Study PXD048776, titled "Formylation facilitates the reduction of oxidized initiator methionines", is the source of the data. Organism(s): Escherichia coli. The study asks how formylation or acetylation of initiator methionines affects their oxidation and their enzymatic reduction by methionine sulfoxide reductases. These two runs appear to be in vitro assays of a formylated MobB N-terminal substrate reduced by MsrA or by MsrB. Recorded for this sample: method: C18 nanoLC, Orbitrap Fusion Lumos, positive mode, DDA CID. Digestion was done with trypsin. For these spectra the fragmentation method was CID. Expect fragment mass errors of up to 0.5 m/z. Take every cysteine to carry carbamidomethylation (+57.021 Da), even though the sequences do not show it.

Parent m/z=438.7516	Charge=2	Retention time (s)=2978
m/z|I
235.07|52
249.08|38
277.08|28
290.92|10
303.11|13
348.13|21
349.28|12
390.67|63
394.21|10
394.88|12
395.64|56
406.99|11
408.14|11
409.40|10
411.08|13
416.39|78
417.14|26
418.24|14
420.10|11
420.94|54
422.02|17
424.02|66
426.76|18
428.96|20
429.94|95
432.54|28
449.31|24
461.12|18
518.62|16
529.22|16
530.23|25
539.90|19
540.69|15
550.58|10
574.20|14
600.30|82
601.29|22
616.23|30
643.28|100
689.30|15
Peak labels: 429.94 (precursor-H2O(2+)) | 600.30 (y5) | 416.39 (y3) | 249.08 (a2) | 277.08 (b2) | 601.29 (y5 isotope) | 348.13 (b3) | 461.12 (b4) | 529.22 (y4) | 574.20 (b5) | 303.11 (y2)
Call: M[Dioxidation]IALIQR
Assignment confidence: fairly high
Chemical formula: C37H69N11O11S
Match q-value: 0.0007
Precursor neutral mass: 875.489 Da
Order taken from the database: M1-I2, Q6-R7